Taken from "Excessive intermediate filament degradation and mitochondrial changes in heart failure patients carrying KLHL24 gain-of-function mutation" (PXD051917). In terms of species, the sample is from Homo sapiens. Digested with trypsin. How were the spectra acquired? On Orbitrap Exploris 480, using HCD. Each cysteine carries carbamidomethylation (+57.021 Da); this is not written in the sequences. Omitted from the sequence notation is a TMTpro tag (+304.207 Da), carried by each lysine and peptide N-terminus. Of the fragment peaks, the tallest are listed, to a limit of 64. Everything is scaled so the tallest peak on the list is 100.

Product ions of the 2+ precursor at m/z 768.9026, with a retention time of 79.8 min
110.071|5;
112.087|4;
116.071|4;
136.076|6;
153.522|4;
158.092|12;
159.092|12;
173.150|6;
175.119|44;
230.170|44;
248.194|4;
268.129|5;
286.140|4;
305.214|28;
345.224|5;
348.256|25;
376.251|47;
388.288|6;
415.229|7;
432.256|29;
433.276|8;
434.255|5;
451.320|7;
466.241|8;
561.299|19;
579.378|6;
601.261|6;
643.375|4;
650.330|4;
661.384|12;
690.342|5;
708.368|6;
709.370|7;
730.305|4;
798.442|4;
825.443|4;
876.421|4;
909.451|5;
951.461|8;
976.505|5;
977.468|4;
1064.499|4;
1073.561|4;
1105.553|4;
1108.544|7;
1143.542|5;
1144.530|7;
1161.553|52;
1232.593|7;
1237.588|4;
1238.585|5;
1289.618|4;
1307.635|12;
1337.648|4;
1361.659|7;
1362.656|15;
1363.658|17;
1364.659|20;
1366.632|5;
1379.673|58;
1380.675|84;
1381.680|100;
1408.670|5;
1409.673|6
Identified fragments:
175.119,y1
345.224,y3
432.256,y4
561.299,y5
690.342,y6
876.421,y7
977.468,y8
1064.499,y9
1161.553,y10
376.251,b1
661.384,b4
976.505,b6
1105.553,b7
158.092,y1-NH3
415.229,y4-NH3
1143.542,y10-H2O
1144.530,y10-NH3
643.375,b4-H2O
348.256,a1
268.129,internal-PST-H2O
286.140,internal-PST
601.261,internal-PSTWE
730.305,internal-PSTWEE
112.087,imm. R-NH3
159.092,imm. W
305.214,cleaved tag
Candidate: APSTWEESGLR
P(correct): 99%
Other candidates: nothing close
Monoisotopic mass: 1535.7905 Da
Intensity explained: 41%
Bond coverage: 9 of 10
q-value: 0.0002
Protein: rRNA methyltransferase 3, mitochondrial (MRM3, Q9HC36)
Observed mass: 1535.791 Da